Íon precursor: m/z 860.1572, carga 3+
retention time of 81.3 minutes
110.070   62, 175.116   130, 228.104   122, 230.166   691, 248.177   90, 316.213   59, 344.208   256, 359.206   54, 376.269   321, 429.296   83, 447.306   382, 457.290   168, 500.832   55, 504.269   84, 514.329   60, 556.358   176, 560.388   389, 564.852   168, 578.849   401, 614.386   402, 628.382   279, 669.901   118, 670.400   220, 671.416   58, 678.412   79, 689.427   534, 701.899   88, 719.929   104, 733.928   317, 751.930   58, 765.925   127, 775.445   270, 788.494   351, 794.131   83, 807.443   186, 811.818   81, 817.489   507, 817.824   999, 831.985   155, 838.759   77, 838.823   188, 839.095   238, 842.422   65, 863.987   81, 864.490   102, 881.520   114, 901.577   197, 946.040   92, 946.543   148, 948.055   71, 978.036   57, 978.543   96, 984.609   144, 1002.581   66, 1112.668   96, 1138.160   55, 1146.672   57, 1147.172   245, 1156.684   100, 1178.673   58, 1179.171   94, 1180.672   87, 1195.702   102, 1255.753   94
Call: [+229.1629]-NLVNK[+229.1629]EVM[+15.9949]QM[+15.9949]LVELAK[+229.1629] - 99%
Modified residues: a TMT 6/10/11-plex tag on the N-terminus, a TMT 6/10/11-plex tag on K5, oxidation on M8, oxidation on M10 and a TMT 6/10/11-plex tag on K16
Formula: C105[13C]12H203N24[15N]3O32S2
Monoisotopic mass: 2577.4843 Da
Mass error: -13.4 ppm
Share of listed intensity explained: 48%
Cleavages seen: 15 of 15
Order not shown by the fragments: none
Annotation:
376.269 y1
447.306 y2
560.388 y3
689.427 y4
788.494 y5
901.577 y6
344.208 b1
457.290 b2
556.358 b3
670.400 b4
514.329 b5^2
1156.684 b6
578.849 b6^2
1255.753 b7
628.382 b7^2
701.899 b8^2
765.925 b9^2
671.416 y4-18
984.609 y7-64
1112.668 y8-64
316.213 a1
429.296 a2
838.823 precursor-64^3
230.166 intact tag

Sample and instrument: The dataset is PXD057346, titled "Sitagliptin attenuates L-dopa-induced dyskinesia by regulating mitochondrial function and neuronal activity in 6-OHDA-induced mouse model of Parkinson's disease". Sample origin: Mus musculus. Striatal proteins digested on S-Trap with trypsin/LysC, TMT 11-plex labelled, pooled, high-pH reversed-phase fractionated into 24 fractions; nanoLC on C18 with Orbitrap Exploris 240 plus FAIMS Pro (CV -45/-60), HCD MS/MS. Sample details: run type: fraction series; material: striatum; mixed conditions: vehicle + L-dopa and sitagliptin + L-dopa; fraction: fraction 03. The proteins underwent trypsin digestion. Precursors were fragmented using HCD; instrument: Orbitrap Exploris 240.